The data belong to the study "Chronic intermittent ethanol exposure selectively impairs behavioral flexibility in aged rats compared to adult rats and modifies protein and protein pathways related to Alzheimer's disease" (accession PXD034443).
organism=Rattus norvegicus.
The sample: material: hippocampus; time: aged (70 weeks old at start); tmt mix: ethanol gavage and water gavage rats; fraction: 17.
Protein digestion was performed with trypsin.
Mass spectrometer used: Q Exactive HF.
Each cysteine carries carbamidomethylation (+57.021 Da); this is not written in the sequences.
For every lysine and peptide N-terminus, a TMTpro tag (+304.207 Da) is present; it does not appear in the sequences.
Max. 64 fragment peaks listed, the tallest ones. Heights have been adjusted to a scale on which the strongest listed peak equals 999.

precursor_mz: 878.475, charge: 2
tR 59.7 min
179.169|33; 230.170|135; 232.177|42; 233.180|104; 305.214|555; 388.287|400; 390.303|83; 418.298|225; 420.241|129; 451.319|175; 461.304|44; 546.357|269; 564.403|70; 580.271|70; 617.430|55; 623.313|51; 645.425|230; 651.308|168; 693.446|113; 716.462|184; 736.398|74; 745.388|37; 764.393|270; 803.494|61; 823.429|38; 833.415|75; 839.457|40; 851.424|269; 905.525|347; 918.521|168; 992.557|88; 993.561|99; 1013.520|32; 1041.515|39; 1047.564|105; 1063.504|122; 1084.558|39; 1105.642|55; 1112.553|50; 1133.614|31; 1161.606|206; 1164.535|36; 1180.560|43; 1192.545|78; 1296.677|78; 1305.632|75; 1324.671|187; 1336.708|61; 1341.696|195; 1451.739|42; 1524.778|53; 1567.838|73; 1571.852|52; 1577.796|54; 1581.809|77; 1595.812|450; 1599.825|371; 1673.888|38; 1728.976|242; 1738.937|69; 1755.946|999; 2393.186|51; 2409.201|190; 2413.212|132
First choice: DCALSPDELK
Match confidence: 0.99
Other possibilities: n/a
PTMs: only the fixed ones | Share of listed intensity explained: 44% | Bond coverage: 8 of 9 | Organism: Rattus norvegicus | Observed mass: 1754.935 Da
Identified fragments:
179.169|33 (?); 230.170|135 (?); 232.177|42 (?); 233.180|104 (?); 305.214|555 (intact tag); 388.287|400 (?); 390.303|83 (?); 418.298|225 (?); 420.241|129 (b1); 451.319|175 (y1); 461.304|44 (?); 546.357|269 (?); 564.403|70 (y2); 580.271|70 (b2); 617.430|55 (?); 623.313|51 (a3); 645.425|230 (?); 651.308|168 (b3); 693.446|113 (y3); 716.462|184 (?); 736.398|74 (a4); 745.388|37 (?); 764.393|270 (b4); 803.494|61 (?); 823.429|38 (a5); 833.415|75 (b5-H2O); 839.457|40 (?); 851.424|269 (b5); 905.525|347 (y5); 918.521|168 (?); 992.557|88 (y6); 993.561|99 (y6 13C); 1013.520|32 (?); 1041.515|39 (?); 1047.564|105 (?); 1063.504|122 (b7); 1084.558|39 (?); 1105.642|55 (y7); 1112.553|50 (?); 1133.614|31 (?); 1161.606|206 (?); 1164.535|36 (?); 1180.560|43 (?); 1192.545|78 (b8); 1296.677|78 (?); 1305.632|75 (b9); 1324.671|187 (?); 1336.708|61 (y9); 1341.696|195 (?); 1451.739|42 (?); 1524.778|53 (?); 1567.838|73 (?); 1571.852|52 (?); 1577.796|54 (?); 1581.809|77 (?); 1595.812|450 (?); 1599.825|371 (?); 1673.888|38 (?); 1728.976|242 (?); 1738.937|69 (?); 1755.946|999 (precursor); 2393.186|51 (?); 2409.201|190 (?); 2413.212|132 (?)